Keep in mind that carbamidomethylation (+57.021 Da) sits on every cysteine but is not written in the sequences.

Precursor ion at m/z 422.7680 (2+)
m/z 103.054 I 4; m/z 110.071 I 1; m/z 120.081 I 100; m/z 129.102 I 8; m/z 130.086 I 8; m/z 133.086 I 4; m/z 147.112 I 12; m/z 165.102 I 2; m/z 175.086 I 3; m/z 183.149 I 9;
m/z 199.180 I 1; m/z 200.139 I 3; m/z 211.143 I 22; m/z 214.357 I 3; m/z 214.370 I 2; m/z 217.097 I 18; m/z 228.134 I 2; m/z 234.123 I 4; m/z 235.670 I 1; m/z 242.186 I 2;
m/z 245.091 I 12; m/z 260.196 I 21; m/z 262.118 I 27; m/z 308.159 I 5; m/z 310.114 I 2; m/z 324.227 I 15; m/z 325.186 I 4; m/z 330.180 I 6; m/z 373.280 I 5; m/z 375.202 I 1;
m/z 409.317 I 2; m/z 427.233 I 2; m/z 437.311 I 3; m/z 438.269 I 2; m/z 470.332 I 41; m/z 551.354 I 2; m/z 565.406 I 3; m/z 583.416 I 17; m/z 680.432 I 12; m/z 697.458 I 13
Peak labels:
* 147.112 = y1
* 260.196 = y2
* 373.280 = y3
* 470.332 = y4
* 235.670 = y4(2+)
* 583.416 = y5
* 697.458 = y6
* 262.118 = b2
* 375.202 = b3
* 129.102 = y1-H2O
* 130.086 = y1-NH3
* 242.186 = y2-H2O
* 680.432 = y6-NH3
* 245.091 = b2-NH3
* 234.123 = a2
* 183.149 = internal LP-CO
* 200.139 = internal NL-CO
* 211.143 = internal LP
* 228.134 = internal NL
* 324.227 = internal LPL
* 325.186 = internal NLP
* 437.311 = internal LPLL
* 438.269 = internal NLPL
* 120.081 = imm. F
Best hit: FNLPLLK
Certainty: 0.25
Not ruled out: FNLPILK - 0.25; FNIPILK - 0.25; FNIPLLK - 0.25

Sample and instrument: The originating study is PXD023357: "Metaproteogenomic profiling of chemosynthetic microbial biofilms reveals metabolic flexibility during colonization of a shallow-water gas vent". Proteins extracted in Laemmli buffer with DTT, sonication, 95 °C, then urea; SDS-PAGE in-gel tryptic digest; label-free nanoLC-MS/MS on C18 with Q Exactive HF, data-dependent top-20 HCD; X!Tandem search against metagenomes. The sample: organism: microbial mat metagenome (Epsilon- and Gammaproteobacteria); material: filamentous microbial biofilm; setting: shallow-water marine gas vent, about 3 m depth; extract: total protein, Laemmli buffer and urea, in-gel trypsin digest; method: label-free nanoLC-MS/MS, C18, Q Exactive HF, data-dependent acquisition. enzyme=trypsin.